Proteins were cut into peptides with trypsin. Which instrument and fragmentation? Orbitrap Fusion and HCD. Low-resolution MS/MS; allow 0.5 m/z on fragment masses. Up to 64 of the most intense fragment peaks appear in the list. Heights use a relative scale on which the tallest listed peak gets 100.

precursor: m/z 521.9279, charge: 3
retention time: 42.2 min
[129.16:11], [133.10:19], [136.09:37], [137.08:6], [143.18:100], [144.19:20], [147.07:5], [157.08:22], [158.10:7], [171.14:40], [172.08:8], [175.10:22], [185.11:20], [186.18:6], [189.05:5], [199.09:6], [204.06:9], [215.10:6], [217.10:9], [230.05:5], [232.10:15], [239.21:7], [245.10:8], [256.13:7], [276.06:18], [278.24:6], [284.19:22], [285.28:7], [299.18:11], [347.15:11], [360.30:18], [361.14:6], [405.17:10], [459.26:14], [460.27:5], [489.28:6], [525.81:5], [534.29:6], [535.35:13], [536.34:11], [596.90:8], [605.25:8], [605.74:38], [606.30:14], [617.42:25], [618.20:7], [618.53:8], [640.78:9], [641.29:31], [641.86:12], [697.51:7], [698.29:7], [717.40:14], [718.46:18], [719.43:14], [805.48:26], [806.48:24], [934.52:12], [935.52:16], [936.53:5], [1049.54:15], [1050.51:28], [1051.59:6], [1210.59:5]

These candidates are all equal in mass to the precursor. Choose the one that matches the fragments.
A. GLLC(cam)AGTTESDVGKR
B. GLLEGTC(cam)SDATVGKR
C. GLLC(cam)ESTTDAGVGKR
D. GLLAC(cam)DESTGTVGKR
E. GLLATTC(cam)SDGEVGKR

D, that is, GLLAC(cam)DESTGTVGKR. A count of matched b and y ions gives 9 for A, 8 for B, 8 for C, 14 for D and 10 for E.

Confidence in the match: confident, 99%
Assigned peaks:
143.18,a2
157.08,y1-18
171.14,b2
175.10,y1
256.13,a3
284.19,b3
360.30,y3
361.14,y3+i
459.26,y4
460.27,y4+i
605.74,y11^2
617.42,y6
641.29,y12^2
697.51,y13^2
718.46,y7
805.48,y8
934.52,y9
1049.54,y10